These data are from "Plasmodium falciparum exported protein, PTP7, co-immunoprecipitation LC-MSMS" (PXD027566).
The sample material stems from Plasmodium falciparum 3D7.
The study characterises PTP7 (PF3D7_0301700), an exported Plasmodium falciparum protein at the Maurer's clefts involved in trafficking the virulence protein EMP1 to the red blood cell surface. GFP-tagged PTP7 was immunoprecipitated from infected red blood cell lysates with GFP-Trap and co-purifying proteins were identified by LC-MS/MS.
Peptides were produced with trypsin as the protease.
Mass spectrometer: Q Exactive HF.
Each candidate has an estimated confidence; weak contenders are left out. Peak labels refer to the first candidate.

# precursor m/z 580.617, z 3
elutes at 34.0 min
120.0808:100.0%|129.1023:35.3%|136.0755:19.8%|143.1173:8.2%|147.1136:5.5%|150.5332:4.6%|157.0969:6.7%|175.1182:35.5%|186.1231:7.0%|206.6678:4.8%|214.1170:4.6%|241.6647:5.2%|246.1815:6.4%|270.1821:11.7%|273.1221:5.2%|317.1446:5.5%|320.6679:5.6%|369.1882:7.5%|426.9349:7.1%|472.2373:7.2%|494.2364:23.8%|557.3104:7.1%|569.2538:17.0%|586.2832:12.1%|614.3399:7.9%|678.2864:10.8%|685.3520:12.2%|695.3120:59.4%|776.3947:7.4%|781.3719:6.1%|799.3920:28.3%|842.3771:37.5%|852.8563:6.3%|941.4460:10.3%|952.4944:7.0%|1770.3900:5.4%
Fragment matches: immonium F (120.0808) | y1 (175.1182) | int(NV-CO) (186.1231) | int(NV) (214.1170) | y2-NH3 (273.1221) | b4 (472.2373) | y4 (494.2364) | b5-NH3 (569.2538) | b5 (586.2832) | y6-NH3 (678.2864) | b6 (685.3520) | y6 (695.3120) | b7-H2O (781.3719) | b7 (799.3920) | y7 (842.3771) | y8 (941.4460)
Likeliest peptide: KVEDNVNVFNSGFDR
Probability: 99%
Chemical formula: C75H114N22O26 | Theoretical neutral mass: 1738.8275 Da | Intensity explained: 68% | Source protein: Uncharacterized protein MAL13P1.336 (MAL13P1.336, Q8ID39) | Position in protein: 139-153 | Organism: Plasmodium falciparum | Neutral mass: 1738.829 Da | Residues whose order the peaks leave open: K1-D4, N10-S11, G12-D14